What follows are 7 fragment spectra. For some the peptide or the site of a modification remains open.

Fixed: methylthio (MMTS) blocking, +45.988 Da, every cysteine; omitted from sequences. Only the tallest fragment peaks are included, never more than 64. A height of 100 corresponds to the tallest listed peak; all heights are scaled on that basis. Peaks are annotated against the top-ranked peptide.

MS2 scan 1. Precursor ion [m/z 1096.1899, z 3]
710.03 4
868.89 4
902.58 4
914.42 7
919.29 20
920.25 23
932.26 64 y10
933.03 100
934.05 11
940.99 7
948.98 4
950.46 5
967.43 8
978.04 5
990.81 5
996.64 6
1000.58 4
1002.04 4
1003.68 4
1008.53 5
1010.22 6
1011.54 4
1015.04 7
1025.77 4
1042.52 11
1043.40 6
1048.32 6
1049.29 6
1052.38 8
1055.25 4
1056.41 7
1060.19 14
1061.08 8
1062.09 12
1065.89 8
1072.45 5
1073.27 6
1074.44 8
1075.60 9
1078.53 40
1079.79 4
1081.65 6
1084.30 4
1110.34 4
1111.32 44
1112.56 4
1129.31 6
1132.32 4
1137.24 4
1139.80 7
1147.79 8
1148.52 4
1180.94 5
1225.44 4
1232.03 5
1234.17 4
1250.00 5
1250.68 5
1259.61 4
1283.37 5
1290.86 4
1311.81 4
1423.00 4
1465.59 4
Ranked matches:
1. TRQVDSHVELFEAQQELGDTAGNSGKAGADR (25%)
2. other (75%)

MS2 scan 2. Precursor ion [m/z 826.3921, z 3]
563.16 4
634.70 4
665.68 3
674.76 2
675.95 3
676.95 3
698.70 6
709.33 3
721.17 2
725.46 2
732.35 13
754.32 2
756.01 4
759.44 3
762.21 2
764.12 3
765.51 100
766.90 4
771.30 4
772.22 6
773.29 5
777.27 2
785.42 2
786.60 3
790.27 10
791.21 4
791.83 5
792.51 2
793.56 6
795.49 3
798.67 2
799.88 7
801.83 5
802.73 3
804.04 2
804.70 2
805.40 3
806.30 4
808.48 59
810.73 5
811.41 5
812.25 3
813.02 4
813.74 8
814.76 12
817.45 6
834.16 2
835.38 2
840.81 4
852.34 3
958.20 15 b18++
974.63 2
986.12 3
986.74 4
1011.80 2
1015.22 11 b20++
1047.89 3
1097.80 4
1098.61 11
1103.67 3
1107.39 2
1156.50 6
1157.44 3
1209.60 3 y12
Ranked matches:
1. TVAPSTCSKPTCPPPELLGGPSVF (60%)
2. other (40%)

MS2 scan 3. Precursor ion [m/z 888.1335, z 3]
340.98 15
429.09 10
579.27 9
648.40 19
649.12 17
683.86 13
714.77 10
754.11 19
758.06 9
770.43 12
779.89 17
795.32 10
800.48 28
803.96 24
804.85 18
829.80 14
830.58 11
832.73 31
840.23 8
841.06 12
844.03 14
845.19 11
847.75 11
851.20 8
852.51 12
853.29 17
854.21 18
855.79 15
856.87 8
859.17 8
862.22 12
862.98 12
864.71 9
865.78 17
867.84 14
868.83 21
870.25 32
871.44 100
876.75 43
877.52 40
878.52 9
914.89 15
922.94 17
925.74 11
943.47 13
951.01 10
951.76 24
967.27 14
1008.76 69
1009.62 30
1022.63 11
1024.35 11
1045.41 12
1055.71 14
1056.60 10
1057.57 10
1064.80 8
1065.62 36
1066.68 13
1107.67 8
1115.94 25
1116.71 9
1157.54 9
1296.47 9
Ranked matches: unidentified

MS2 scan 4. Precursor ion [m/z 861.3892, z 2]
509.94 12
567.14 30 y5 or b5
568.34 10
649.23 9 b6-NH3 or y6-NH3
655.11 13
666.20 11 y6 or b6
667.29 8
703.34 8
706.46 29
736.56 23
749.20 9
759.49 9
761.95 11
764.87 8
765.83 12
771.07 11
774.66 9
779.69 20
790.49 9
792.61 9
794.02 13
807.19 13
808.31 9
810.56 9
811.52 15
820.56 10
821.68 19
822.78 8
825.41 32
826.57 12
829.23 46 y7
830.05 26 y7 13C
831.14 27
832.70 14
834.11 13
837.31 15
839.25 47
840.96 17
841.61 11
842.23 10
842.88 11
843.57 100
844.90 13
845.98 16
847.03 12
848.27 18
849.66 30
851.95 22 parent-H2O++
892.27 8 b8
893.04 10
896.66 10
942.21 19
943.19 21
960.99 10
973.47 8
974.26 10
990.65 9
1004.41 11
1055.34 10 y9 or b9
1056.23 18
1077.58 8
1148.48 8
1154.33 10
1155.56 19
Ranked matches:
1. YSNSDVIIYVGCGER at M+1 (55%)
2. YSN[Deamidated]SDVIIYVGCGER (40%)
The 1 Da shift has two readings: isotope or deamidation.
From protein: V-type proton ATPase catalytic subunit A (ATP6V1A, P38606)

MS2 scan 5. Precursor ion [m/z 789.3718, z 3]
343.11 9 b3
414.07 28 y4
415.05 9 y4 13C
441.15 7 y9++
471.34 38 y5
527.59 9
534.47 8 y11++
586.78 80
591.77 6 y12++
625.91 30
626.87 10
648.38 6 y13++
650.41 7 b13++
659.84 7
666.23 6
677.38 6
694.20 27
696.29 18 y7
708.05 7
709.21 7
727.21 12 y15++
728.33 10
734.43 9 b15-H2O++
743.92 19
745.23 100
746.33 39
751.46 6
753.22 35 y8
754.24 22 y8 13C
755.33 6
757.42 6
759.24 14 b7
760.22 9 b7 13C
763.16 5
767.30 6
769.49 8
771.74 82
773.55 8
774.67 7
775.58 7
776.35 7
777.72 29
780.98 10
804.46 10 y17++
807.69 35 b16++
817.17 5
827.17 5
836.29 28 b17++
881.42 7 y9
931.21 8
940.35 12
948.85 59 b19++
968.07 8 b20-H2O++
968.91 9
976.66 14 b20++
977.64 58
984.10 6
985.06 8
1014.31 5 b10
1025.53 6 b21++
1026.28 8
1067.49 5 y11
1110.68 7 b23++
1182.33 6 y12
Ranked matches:
1. RGEP[Oxidation]GM[Oxidation]VGPTGLDGEQGPQGPP[Oxidation]GK (65%)
2. other (35%)

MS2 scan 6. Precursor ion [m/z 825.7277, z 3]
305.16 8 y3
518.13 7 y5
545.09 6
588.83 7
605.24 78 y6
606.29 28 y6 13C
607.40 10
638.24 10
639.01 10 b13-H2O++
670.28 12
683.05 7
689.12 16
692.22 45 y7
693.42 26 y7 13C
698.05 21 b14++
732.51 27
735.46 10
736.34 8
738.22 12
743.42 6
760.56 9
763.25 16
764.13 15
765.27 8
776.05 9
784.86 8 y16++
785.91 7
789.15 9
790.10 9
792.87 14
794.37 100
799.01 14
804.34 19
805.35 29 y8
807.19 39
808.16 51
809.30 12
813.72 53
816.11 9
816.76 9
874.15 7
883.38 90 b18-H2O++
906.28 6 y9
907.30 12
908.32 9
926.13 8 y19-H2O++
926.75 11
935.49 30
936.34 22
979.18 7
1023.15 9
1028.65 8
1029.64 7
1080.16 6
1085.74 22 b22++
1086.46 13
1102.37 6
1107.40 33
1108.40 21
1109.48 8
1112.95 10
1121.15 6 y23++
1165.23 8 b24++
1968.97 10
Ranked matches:
1. M[Oxidation]SGDLSSN[Deamidated]VTVSVTSSTISSNVASK (80%)
2. other (20%)

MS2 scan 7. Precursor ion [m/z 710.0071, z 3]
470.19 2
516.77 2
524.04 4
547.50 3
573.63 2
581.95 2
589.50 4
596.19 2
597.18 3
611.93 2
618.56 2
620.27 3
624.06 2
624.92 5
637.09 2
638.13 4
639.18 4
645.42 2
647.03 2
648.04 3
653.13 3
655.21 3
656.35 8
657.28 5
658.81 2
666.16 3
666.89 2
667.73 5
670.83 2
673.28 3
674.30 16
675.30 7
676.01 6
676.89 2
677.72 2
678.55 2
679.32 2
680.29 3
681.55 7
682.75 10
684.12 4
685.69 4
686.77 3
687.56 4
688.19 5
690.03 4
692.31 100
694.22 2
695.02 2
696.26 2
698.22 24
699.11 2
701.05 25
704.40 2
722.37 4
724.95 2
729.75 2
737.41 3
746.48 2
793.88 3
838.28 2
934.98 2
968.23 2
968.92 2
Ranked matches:
1. LENIN[Deamidated]GVTDGYLNSLCTVR (30%)
2. other (70%)

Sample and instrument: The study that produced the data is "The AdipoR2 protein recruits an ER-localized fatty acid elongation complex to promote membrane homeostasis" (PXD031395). Organisms in this study: Caenorhabditis elegans and Homo sapiens. The sample: material: whole worms; genotype: HA::PAQR-2 (endogenous tag); extract: anti-HA immunoprecipitate; method: Orbitrap Fusion, CID ion trap. Proteolysis was carried out with trypsin. Note that fragmentation was by CID. Low-resolution MS/MS; allow 0.5 m/z on fragment masses.